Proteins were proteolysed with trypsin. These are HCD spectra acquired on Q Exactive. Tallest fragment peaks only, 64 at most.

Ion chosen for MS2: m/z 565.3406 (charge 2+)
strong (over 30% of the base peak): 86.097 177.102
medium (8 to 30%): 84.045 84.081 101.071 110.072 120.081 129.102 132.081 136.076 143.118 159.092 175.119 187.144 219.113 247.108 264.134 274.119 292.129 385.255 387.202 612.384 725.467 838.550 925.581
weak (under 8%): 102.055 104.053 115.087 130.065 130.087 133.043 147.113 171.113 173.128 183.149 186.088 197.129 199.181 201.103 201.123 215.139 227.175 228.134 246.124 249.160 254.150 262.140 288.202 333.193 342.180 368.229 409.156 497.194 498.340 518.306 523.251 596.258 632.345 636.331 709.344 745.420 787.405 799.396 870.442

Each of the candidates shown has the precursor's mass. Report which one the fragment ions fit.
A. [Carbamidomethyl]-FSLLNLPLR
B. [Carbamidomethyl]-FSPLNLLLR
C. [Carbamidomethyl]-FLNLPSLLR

A, that is, [Carbamidomethyl]-FSLLNLPLR. The counts of b and y ions that match are 11 for A, 5 for B and 3 for C.

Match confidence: 0.85
Assigned peaks: 175.119 (y1); 288.202 (y2); 385.255 (y3); 498.340 (y4); 612.384 (y5); 725.467 (y6); 838.550 (y7); 925.581 (y8); 292.129 (b2); 632.345 (b5); 745.420 (b6); 368.229 (y3-NH3); 274.119 (b2-H2O); 387.202 (b3-H2O); 177.102 (a1); 264.134 (a2); 173.128 (int. SL-CO); 199.181 (int. LL-CO); 201.123 (int. SL); 227.175 (int. LL); 228.134 (int. LN); 86.097 (immonium L/I); 120.081 (immonium F)